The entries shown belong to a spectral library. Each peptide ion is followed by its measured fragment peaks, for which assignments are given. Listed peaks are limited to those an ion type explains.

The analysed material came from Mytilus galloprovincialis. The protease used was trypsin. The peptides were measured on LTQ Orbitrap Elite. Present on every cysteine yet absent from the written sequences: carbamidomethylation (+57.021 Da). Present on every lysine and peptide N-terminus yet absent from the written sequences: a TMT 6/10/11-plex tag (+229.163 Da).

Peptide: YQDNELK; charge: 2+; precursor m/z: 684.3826
136.076 16 imm Y
230.170 100 cleaved tag
365.238 13 a1+
376.276 20 y1+
393.233 18 b1+
489.359 25 y2+
521.290 10 b2+
618.399 12 y3+
636.320 41 b3+
732.446 16 y4+
750.364 15 b4+
847.472 22 y5+
851.408 18 a5+
879.401 35 b5+
992.483 18 b6+
Confidence in the match: 0.99

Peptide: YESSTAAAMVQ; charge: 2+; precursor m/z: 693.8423
230.170 46 cleaved tag
779.379 26 b5-H2O+
797.388 34 b5+
868.423 100 b6+
939.458 81 b7+
1010.494 51 b8+
1240.601 30 b10+
Confidence in the match: 0.98

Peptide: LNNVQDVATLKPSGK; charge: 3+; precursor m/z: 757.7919
230.170 100 cleaved tag
315.259 13 a1+
343.255 13 b1+
433.298 8 y2+
457.300 7 b2+
520.330 8 y3+
571.340 28 b3+
617.382 95 y4+
642.415 8 a4+
670.410 18 b4+
798.466 8 b5+
896.467 7 b6-NH3+
913.495 53 b6+
974.640 19 y5+
1012.559 10 b7+
1083.594 13 b8+
1184.651 15 b9+
1188.763 13 y7+
1259.803 20 y8+
1280.696 7 b10-NH3+
1297.730 8 b10+
1601.953 7 y11+
Confidence in the match: 0.99

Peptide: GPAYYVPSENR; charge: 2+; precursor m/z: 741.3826
136.076 29 imm Y
175.119 45 y1+
230.170 87 cleaved tag
259.197 22 a1+
272.136 22 y2-NH3+
287.192 41 b1+
289.162 36 y2+
427.286 18 a3+
455.282 34 b3+
585.260 27 y5-NH3+
590.348 27 a4+
602.288 34 y5+
618.347 70 b4+
753.414 37 a5+
781.407 100 b5+
864.414 20 y7+
880.473 44 b6+
1027.480 35 y8+
1098.517 25 y9+
1195.571 44 y10+
Confidence in the match: 0.99

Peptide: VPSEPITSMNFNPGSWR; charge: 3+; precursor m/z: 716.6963
102.055 6 imm E
120.081 13 imm F
175.119 16 y1+
230.170 25 cleaved tag
262.118 5 internal NF
301.243 11 a1+
329.238 25 b1+
495.312 9 b3-H2O+
505.250 5 y4+
513.322 8 b3+
585.276 17 y5-NH3+
602.305 30 y5+
614.373 17 a4+
642.366 100 b4+
739.416 7 b5+
824.503 8 a6+
852.503 18 b6+
863.412 17 y7+
977.460 15 y8+
1108.484 6 y9+
1195.522 14 y10+
1279.553 5 y11-NH3+
1296.566 15 y11+
Confidence in the match: 0.99